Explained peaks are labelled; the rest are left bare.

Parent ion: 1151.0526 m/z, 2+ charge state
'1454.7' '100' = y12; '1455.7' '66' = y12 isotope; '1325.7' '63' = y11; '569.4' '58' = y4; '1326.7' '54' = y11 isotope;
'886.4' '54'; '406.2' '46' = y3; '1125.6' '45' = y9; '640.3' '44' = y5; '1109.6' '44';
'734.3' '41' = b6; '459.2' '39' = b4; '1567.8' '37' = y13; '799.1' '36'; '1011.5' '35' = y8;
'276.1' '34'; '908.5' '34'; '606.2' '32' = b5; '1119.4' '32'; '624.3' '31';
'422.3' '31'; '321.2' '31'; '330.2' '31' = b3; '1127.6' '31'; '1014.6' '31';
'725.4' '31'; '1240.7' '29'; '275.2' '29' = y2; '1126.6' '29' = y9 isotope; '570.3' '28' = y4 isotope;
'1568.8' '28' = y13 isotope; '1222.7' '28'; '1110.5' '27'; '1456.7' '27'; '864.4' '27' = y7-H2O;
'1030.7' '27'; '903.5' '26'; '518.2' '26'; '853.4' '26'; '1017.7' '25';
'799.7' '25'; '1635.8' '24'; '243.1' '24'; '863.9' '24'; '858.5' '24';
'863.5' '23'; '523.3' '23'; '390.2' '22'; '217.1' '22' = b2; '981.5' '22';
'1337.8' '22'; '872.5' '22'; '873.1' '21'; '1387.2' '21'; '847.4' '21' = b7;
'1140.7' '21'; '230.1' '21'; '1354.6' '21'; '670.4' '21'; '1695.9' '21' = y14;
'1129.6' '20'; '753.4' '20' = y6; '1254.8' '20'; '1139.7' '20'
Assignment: TDLEM(ox)QIESLNEELAYMKK
Estimated confidence: 0.99
Modifications: oxidation on M5 | Mass error: -0.4 ppm | Explained intensity: 45% | Cleavages seen: 14 of 18 | Order not fixed by the main ion series: T1-D2, S9-L10

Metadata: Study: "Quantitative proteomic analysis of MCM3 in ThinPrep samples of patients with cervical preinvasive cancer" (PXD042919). The sample was obtained from Homo sapiens. Pilot clinical proteomics study testing whether proteins measured in residual ThinPrep cervical cytology samples (notably MCM3 and EVPL) can discriminate women with no lesion (NILM), ASC-US and low-grade lesion or worse (≥LSIL). These runs are the label-free DDA shotgun analyses of individual patient ThinPrep samples, measured in monthly batches on two Orbitrap instruments; targeted PRM was used for quantification. Recorded for this sample: material: cervical cytology cells (ThinPrep liquid-based sample); method: Orbitrap Fusion Lumos, DDA. Digestion was done with trypsin. The fragment scans are low resolution (about ±0.5 m/z).